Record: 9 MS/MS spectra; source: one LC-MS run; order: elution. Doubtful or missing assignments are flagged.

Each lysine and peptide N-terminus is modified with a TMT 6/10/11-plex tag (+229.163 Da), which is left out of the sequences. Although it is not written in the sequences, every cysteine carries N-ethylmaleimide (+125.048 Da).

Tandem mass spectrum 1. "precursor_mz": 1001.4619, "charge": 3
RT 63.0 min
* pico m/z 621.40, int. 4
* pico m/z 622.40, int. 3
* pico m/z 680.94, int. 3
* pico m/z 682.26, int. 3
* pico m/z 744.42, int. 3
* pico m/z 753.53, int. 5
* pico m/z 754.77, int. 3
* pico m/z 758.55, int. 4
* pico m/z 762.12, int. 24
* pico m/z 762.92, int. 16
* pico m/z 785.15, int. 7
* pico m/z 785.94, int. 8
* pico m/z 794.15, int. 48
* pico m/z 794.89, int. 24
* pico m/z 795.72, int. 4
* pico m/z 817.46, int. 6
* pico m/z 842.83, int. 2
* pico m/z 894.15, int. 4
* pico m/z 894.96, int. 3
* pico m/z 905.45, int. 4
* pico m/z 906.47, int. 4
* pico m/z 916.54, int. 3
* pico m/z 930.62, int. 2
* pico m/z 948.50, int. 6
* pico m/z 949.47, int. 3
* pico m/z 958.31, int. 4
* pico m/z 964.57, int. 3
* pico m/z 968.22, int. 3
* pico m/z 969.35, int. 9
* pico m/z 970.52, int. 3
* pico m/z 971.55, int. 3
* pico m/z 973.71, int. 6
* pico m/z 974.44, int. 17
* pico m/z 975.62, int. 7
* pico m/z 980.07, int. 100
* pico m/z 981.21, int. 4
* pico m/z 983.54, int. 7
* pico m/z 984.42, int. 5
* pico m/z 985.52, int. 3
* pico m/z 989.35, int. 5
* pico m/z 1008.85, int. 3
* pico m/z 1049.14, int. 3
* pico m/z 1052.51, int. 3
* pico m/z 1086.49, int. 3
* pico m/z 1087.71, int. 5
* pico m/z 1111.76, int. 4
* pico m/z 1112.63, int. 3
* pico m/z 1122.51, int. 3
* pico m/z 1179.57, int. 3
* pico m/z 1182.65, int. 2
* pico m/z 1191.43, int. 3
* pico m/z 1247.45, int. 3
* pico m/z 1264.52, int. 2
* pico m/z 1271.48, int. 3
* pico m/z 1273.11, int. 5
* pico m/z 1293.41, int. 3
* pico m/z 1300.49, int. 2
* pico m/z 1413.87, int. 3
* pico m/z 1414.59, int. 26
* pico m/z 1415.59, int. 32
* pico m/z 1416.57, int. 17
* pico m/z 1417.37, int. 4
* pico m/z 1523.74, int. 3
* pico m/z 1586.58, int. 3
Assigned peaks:
  621.40 b3+
  762.12 y18+++
  794.15 y12++ or y19+++
  817.46 b5+
  905.45 y6+
  948.50 b6+
  949.47 b6+ isotope
  1052.51 y7+
  1111.76 b7+
  1112.63 b7+ isotope
  1413.87 b21++
  1414.59 b10+
  1586.58 y12+
Peptide matches:
1. VEYPVMYSTDPENGHM[Oxidation]FNCIQR via the M+2 peak	tentative, 60%
2. VEYPVMYSTDPEN[Deamidated]GHM[Oxidation]FNCIQR via the M+1 peak	doubtful, 35%
Deamidation and a 13C precursor both add about 1 Da.
Organism: Mus musculus

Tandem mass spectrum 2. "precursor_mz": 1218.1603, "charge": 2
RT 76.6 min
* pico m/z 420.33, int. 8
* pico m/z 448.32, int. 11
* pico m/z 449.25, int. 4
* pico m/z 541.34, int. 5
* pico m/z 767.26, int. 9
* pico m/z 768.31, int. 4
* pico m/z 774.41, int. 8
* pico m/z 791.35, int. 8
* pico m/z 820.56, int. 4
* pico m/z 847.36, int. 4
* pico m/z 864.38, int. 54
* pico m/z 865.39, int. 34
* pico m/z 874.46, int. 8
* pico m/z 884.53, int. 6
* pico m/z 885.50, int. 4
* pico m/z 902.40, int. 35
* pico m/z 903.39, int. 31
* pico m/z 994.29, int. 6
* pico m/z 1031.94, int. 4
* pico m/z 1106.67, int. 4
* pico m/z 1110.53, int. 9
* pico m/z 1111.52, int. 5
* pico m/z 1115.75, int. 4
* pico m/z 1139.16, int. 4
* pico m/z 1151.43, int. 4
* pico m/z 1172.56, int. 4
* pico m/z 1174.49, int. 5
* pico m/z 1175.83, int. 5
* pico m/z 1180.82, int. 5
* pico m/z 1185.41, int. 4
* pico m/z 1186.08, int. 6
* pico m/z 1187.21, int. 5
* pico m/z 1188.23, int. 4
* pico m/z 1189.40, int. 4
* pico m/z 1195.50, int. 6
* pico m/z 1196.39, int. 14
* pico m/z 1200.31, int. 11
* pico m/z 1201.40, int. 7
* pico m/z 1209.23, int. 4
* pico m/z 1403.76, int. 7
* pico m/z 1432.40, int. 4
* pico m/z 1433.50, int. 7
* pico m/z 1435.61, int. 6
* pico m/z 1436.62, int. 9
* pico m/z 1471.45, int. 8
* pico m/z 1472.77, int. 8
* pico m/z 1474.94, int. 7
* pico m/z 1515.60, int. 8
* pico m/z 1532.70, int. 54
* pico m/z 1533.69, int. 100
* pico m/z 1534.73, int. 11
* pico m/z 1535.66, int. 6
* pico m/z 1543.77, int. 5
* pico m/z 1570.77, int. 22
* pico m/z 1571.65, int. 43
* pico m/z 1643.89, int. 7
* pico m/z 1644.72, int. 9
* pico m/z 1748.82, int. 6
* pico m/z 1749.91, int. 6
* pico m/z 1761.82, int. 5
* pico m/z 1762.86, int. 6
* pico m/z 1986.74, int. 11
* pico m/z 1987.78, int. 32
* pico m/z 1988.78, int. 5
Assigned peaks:
  420.33 a2+
  448.32 b2+
  449.25 b2+ isotope
  541.34 y5+
  767.26 y7+
  768.31 y7+ isotope
  774.41 b5+
  847.36 y8-NH3+
  864.38 y8+
  865.39 y8+ isotope
  874.46 a6+
  884.53 b6-H2O+
  902.40 b6+
  1110.53 y10+
  1111.52 y10+ isotope
  1195.50 b9+
  1435.61 y13+
  1532.70 y14+
  1570.77 b12+
  1643.89 y15-NH3+
  1761.82 y16+
Peptide matches:
1. AFPQTQPPVEFVPPETPPAR via the M+1 peak	confident, 98%
Organism: Mus musculus

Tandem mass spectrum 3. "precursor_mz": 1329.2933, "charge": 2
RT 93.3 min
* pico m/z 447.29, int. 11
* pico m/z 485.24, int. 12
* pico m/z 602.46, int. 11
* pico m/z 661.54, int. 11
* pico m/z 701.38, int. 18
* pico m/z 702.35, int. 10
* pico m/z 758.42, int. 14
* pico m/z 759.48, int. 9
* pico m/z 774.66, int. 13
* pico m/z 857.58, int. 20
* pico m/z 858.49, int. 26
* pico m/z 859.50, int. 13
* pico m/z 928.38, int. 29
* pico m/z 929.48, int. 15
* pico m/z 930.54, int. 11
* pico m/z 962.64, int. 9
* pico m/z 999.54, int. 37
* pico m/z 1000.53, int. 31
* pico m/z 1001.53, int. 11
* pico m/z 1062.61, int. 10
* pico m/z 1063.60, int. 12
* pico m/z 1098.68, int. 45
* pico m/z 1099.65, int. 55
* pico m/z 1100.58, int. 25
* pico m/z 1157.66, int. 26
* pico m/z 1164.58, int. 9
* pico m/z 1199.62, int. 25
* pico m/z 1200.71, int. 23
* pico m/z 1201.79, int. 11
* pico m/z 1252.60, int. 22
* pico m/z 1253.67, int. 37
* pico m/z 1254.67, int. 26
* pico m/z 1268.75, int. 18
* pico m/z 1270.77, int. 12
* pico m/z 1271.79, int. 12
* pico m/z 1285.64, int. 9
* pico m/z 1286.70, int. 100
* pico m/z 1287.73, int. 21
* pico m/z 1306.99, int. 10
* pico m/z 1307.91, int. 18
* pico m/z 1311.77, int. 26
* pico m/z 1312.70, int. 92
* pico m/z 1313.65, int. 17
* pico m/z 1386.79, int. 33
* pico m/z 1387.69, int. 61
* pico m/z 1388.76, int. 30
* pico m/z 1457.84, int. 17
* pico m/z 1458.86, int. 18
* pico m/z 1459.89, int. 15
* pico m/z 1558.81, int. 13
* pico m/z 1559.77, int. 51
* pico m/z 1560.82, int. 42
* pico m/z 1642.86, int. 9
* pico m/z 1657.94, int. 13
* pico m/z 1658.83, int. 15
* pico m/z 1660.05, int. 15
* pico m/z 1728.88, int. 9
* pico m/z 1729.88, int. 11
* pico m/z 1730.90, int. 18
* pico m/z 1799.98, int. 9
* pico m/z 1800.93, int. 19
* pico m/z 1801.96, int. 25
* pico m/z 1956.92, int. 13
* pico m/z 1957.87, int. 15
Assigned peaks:
  602.46 b4+
  701.38 b5+
  702.35 b5+ isotope
  758.42 b6+
  857.58 b7+
  928.38 b8+
  929.48 b8+ isotope
  999.54 b9+
  1062.61 y8+
  1098.68 b10+
  1157.66 y9-H2O+ or y23++
  1199.62 b11+
  1200.71 b11+ isotope
  1252.60 b12-H2O+
  1270.77 b12+
  1271.79 b12+ isotope
  1311.77 y11-H2O+
  1312.70 y11-NH3+
  1313.65 y11-NH3+ isotope
  1386.79 y12+
  1457.84 y13+
  1458.86 y13+ isotope
  1558.81 y14+
  1657.94 y15+
  1658.83 y15+ isotope
  1728.88 y16+
  1729.88 y16+ isotope
  1799.98 y17+
Peptide matches:
1. LTGTVGVAAVTAGPGLTNTVTAVK via the M+1 peak	fairly confident, 90%
Organism: Mus musculus

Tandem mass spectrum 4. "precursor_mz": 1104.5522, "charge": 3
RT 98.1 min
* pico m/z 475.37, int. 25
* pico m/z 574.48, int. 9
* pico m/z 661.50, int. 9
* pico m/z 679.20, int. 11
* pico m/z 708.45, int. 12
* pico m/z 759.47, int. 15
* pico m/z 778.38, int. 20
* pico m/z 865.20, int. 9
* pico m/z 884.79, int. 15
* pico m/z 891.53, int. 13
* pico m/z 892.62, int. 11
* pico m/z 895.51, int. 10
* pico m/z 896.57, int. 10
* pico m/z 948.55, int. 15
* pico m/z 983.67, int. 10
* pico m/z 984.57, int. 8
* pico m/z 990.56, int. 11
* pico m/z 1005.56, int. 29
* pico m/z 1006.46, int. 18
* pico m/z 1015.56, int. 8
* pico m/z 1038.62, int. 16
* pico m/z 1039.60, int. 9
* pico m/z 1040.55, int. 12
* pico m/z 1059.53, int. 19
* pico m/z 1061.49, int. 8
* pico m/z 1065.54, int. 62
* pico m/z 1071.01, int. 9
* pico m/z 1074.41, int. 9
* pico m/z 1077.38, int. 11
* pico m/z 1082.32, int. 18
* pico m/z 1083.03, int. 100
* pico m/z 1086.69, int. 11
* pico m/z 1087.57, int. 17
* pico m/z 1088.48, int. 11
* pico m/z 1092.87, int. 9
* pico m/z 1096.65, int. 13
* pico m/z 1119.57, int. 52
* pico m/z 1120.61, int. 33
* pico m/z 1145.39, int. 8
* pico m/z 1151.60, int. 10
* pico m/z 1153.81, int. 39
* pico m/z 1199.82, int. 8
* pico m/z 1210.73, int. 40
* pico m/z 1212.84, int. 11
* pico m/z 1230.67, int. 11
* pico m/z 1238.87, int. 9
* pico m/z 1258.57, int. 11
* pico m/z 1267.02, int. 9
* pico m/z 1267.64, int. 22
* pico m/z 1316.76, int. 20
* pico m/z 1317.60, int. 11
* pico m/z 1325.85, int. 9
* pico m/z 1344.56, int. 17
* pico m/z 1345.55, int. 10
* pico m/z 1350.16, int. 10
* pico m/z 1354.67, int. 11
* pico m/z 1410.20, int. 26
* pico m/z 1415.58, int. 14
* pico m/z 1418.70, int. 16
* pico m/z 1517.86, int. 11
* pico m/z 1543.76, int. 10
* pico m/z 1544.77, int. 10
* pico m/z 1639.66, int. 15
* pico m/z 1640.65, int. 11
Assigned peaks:
  475.37 y2+
  574.48 y3+
  661.50 y4+
  679.20 b4+
  778.38 b5+
  865.20 b14++
  891.53 b6+
  895.51 y6+
  948.55 y14++
  1005.56 b7+
  1006.46 b7+ isotope
  1039.60 y8+
  1096.65 y17++
  1119.57 b8+
  1120.61 b8+ isotope
  1153.81 y18++
  1210.73 y19++
  1267.02 y20++
  1267.64 y9+
  1316.76 y21++ or b21-H2O++
  1325.85 b21++
  1344.56 b10+
  1345.55 b10+ isotope
  1354.67 y10+
  1415.58 b11+
  1418.70 b23++
  1543.76 b12+
  1544.77 b12+ isotope
  1639.66 y12+
  1640.65 y12+ isotope
Peptide matches:
1. SSFQVLNNPQAQQGCSCGSSFSVKV via the M+1 peak	confident, 99%
Organism: Mus musculus

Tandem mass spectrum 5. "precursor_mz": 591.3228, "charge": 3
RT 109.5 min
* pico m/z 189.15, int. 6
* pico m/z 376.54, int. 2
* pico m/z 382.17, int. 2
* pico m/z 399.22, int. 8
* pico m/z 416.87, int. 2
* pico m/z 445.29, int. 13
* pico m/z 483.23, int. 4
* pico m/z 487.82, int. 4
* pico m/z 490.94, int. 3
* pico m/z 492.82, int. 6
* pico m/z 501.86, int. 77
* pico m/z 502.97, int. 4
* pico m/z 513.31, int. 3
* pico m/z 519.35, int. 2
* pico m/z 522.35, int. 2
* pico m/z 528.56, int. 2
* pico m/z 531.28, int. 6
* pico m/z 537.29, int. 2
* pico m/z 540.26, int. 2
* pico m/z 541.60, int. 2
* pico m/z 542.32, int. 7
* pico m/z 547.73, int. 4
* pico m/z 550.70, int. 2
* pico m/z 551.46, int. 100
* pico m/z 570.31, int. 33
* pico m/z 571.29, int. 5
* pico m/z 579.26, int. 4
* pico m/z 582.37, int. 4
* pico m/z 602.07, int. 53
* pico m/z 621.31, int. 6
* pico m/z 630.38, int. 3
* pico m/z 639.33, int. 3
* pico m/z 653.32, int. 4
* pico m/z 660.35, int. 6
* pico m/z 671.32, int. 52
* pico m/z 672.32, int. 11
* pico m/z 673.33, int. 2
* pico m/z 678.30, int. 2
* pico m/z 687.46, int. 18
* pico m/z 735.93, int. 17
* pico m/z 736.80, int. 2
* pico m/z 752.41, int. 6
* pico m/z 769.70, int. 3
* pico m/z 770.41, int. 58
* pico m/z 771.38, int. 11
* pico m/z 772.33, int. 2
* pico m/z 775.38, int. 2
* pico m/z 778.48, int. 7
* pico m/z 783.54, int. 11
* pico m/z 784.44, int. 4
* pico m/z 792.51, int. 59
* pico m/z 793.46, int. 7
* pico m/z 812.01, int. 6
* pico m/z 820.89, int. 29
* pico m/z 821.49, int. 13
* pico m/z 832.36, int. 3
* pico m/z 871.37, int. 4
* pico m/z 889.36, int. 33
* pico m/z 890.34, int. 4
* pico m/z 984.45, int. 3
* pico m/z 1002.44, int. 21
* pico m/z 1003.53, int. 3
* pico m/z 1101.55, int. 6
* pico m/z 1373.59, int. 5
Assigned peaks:
  189.15 y2+
  399.22 y4+
  445.29 b7++
  492.82 b8-H2O++
  501.86 b8++
  531.28 b3+
  542.32 b9-H2O++
  551.46 b9++
  570.31 y6+
  571.29 y6+ isotope
  602.07 b10++
  630.38 b11++
  653.32 y7-H2O+
  660.35 b4+
  671.32 y7+
  672.32 y7+ isotope
  678.30 b12-H2O++
  687.46 b12++
  735.93 b13++
  752.41 y8-H2O+
  770.41 y8+
  771.38 y8+ isotope
  775.38 b5+
  783.54 b14-H2O++
  792.51 b14++
  812.01 b15-H2O++
  820.89 b15++
  832.36 b6+
  871.37 b7-H2O+
  889.36 b7+
  890.34 b7+ isotope
  984.45 b8-H2O+
  1002.44 b8+
  1003.53 b8+ isotope
  1101.55 b9+
  1373.59 b12+
Peptide matches:
1. AMVEN[Deamidated]GGLVTGNPLGI	confident, 99%
Organism: Mus musculus

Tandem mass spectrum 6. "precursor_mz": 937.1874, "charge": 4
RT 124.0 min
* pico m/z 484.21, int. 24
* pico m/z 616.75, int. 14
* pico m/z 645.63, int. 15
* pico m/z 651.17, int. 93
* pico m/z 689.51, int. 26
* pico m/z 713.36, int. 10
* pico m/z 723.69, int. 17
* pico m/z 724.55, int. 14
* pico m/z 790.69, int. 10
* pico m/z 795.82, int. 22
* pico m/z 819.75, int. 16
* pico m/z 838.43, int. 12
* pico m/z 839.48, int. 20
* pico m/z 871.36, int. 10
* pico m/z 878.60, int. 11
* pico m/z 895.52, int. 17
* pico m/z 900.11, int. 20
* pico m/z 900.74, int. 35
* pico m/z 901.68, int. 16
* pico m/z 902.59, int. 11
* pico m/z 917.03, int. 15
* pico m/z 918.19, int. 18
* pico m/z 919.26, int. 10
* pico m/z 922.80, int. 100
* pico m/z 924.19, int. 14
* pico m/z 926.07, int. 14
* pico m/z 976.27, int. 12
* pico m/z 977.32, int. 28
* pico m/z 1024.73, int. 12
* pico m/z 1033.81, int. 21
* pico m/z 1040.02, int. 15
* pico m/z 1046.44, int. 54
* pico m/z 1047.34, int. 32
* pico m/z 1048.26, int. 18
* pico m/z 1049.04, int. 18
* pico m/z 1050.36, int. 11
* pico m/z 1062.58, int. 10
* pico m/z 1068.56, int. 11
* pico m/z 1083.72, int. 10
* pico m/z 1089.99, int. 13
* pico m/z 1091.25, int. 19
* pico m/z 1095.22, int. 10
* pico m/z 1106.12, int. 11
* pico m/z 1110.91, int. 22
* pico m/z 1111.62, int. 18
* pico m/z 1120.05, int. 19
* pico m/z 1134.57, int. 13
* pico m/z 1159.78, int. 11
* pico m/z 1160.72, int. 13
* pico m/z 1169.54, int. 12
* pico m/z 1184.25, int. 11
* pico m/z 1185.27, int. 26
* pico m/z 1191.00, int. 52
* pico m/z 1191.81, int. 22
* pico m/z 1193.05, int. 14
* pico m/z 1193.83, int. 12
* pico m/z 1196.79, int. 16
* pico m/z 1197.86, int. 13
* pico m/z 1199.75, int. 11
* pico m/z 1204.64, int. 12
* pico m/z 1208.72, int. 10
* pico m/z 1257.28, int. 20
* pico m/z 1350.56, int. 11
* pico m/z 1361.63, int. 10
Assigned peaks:
  651.17 y16+++
  900.74 y23+++
  976.27 y16++
  1033.81 y17++
  1046.44 b6+
  1047.34 b6+ isotope
  1091.25 y18++ or b17++
  1191.00 b28+++
  1257.28 y22++
Peptide matches:
1. MCINTEWGAFGDDGSLEDIRTEFDRELDR via the M+1 peak	tentative, 50%

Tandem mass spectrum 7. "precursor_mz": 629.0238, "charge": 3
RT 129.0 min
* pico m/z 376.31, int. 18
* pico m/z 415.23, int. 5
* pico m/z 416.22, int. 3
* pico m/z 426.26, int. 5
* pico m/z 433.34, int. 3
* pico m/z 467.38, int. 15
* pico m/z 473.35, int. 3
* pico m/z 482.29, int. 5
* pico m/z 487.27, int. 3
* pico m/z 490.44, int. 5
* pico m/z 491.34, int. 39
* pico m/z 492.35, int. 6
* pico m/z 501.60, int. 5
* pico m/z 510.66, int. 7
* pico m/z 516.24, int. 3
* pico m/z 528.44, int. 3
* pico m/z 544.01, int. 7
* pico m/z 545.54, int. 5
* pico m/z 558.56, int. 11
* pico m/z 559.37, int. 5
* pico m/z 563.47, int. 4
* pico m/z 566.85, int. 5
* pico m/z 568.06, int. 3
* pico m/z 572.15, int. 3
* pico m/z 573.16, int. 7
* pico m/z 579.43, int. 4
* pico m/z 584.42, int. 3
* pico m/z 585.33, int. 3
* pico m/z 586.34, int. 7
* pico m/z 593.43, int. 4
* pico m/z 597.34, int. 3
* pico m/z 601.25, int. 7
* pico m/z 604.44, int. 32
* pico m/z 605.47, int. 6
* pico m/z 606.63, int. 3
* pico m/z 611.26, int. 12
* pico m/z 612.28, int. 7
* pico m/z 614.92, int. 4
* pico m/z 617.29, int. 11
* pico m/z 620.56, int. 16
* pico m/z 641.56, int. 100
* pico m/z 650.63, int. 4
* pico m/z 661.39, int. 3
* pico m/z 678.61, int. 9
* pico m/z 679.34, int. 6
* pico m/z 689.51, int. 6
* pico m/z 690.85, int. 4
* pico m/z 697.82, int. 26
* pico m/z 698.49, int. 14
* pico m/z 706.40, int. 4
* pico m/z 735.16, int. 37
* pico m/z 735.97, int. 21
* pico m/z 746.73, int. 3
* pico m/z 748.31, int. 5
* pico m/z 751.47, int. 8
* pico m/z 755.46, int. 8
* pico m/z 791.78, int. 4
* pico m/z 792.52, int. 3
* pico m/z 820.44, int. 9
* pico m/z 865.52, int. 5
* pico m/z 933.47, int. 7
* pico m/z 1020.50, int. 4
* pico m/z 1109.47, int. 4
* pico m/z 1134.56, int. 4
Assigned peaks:
  376.31 y1+
  467.38 b6++
  473.35 y2-H2O+
  491.34 y2+
  492.35 y2+ isotope
  604.44 y3+
  605.47 y3+ isotope
  641.56 b9++
  697.82 b10++
  706.40 b4+
  751.47 y4+
  755.46 b11++
  820.44 b5+
  865.52 y5+
  933.47 b6+
  1020.50 b7+
  1134.56 b8+
Peptide matches:
1. N[Deamidated]TLFNLSNFLDK	fairly confident, 90%

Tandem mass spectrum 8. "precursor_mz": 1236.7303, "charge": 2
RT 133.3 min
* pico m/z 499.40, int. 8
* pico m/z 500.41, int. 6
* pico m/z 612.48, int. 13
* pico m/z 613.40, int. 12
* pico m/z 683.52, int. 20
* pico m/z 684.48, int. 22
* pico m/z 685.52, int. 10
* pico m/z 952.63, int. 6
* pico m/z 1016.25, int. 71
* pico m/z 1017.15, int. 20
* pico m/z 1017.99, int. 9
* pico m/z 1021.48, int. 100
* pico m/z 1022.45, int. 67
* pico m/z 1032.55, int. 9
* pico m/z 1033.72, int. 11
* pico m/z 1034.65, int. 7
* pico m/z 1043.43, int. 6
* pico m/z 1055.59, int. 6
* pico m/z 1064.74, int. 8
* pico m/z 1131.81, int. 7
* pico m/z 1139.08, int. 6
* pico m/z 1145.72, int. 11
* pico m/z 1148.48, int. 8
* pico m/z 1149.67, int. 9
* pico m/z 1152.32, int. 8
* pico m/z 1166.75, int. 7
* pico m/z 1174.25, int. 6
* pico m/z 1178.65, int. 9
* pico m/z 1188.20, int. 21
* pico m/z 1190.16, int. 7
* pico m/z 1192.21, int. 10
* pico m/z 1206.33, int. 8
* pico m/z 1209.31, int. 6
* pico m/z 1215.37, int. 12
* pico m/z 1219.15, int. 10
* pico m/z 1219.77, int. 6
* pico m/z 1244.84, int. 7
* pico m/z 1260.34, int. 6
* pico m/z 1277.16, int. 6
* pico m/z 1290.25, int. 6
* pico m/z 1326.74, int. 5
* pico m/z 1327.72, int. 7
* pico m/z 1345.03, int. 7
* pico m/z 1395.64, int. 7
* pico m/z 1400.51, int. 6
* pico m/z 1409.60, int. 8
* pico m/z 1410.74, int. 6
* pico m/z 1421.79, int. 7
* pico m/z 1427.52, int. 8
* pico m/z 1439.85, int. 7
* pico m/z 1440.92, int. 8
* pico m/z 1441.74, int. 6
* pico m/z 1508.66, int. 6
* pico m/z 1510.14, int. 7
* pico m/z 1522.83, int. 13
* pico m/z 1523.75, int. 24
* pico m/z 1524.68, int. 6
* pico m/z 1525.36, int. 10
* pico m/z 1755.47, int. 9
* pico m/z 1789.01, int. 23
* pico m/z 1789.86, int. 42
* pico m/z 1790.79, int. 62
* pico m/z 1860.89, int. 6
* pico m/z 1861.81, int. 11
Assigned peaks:
  499.40 b3+
  612.48 b4+
  683.52 b5+
  1032.55 y7+
  1166.75 a10+
Peptide matches:
1. VIGLAPGILMEDQTNLLSK via the M+2 peak	tentative, 45%
2. QHIRALLIDRVMLQHELR via the M+2 peak	doubtful, 15%
3. VIGLAPGILMEDQTN[Deamidated]LLSK via the M+1 peak	doubtful, 5%

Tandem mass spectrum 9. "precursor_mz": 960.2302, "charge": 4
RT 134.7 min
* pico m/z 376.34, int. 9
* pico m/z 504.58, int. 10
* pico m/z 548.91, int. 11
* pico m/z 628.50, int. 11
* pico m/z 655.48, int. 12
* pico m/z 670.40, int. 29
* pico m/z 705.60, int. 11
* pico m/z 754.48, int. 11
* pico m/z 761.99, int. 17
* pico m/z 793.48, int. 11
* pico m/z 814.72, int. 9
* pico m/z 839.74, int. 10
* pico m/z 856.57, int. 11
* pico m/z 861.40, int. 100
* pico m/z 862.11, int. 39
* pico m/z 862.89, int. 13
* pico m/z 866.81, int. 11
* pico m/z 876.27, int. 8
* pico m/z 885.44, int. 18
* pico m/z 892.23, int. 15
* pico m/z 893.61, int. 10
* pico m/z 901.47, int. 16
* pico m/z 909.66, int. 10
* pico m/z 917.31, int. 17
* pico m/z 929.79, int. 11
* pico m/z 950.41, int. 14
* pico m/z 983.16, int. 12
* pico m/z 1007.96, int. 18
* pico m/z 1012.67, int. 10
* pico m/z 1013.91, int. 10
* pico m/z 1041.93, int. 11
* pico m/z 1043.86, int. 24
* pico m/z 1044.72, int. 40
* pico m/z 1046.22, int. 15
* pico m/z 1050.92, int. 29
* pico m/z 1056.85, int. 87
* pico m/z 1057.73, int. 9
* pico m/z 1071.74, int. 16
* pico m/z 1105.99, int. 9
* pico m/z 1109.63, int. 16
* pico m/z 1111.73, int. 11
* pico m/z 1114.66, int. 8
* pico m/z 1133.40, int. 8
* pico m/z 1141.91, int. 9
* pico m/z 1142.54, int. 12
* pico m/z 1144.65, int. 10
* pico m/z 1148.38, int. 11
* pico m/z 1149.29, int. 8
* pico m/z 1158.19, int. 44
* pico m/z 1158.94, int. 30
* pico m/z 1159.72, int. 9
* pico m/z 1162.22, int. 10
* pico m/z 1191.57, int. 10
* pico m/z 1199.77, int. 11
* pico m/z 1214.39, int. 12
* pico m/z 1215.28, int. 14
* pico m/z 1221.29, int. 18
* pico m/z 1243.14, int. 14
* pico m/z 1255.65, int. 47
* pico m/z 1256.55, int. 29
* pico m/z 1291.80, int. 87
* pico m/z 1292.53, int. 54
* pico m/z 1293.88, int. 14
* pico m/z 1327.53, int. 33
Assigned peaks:
  655.48 b5+
  670.40 y6+
  754.48 b6+
  861.40 y20+++
  885.44 y21+++
  1114.66 y8+
  1158.19 y17++
  1243.14 y19++
  1255.65 b10+
  1256.55 b10+ isotope
  1291.80 y20++
  1327.53 y21++
Peptide matches:
1. ALGALVDSCAPGLCPDWDSWDASKPVNNAR via the M+1 peak	fairly confident, 90%
Organism: Mus musculus

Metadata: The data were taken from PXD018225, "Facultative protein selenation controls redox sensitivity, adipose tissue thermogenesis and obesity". Sample organism: Mus musculus. The proteins had been digested by trypsin. Instrument used: LTQ Orbitrap Velos. Fragmentation used: CID. Fragments were measured at unit resolution, so match them within 0.5 m/z.